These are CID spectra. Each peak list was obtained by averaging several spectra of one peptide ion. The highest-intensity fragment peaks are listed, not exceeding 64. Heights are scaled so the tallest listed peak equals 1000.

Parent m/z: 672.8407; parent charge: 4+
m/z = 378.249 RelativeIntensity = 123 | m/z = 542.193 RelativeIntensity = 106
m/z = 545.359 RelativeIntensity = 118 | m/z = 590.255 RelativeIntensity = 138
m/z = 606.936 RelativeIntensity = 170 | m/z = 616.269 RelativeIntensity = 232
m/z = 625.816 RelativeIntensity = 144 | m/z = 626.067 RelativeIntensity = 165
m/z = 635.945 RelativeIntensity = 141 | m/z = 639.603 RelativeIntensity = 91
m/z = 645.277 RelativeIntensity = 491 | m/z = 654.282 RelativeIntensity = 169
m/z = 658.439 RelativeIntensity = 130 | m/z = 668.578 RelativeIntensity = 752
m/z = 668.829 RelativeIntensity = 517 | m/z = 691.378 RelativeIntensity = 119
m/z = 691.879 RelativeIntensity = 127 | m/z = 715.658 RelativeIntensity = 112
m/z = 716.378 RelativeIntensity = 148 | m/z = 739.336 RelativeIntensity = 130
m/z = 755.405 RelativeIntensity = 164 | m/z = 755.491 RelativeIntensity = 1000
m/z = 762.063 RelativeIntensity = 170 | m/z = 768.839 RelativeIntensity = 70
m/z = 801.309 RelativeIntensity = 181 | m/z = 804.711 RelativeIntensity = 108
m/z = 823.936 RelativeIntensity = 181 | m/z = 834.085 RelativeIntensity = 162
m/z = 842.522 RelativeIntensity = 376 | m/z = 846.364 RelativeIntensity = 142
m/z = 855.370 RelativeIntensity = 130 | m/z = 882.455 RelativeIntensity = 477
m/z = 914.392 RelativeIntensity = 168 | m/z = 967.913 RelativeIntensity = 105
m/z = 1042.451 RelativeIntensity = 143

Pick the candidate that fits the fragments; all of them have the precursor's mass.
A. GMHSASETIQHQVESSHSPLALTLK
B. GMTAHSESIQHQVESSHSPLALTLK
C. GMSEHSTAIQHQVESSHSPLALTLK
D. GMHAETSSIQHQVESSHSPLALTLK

The answer is C. b and y ions matched to peaks: 17 for A, 17 for B, 20 for C and 17 for D.

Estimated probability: 99%
Explained peaks:
545.359: y5
658.439: y6
755.491: y7
378.249: y7²⁺
842.522: y8
691.378: y13²⁺
755.405: y14²⁺
823.936: y15²⁺
716.378: y20³⁺
762.063: y21³⁺
834.085: y23³⁺
625.816: y23⁴⁺
542.193: b5
801.309: b8
914.392: b9
1042.451: b10
590.255: b11²⁺
654.282: b12²⁺
855.370: b16²⁺
616.269: b17³⁺
645.277: b18³⁺
846.364: b16-H2O²⁺
668.578: p-NH3⁴⁺
626.067: y23⁴⁺ isotope
668.829: p-NH3⁴⁺ isotope
691.879: y13²⁺ isotope